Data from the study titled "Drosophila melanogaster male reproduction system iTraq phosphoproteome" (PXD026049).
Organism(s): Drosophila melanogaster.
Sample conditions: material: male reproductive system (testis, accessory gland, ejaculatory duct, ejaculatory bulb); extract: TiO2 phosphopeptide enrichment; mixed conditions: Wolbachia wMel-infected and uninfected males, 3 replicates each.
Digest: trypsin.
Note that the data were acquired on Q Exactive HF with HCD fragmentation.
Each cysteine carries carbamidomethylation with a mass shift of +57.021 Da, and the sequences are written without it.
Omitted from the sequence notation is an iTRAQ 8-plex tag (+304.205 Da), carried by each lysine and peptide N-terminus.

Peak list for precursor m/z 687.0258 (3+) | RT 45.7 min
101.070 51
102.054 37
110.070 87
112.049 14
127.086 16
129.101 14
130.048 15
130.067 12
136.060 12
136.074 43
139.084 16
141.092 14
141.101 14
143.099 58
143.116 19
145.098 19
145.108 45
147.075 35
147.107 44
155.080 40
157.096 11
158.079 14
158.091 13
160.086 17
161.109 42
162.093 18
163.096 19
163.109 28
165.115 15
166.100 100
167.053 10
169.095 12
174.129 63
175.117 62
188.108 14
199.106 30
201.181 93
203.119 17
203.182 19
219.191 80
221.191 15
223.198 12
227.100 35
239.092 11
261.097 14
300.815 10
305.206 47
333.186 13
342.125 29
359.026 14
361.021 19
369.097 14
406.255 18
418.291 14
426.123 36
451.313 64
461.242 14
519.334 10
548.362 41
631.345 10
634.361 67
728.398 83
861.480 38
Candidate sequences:
#1 TLDIGGPEDEPGIQSAR (90%)
Formula: C80[13C]7H143N24[15N]O32 | Precursor error: +0.9 ppm | Bonds covered: 9 of 16 | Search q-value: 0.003 | Stretches of unproven order: I4-G6, P7-E10, G12-I13, S15-A16
Peak labels:
- 101.070: imm(Q)
- 102.054: imm(E)
- 158.091: y(1)-NH3
- 175.117: y(1)
- 333.186: y(3)
- 406.255: b(1)
- 461.242: y(4)
- 519.334: b(2)
- 631.345: y(6)
- 634.361: b(3)
- 728.398: y(7)
- 861.480: b(6)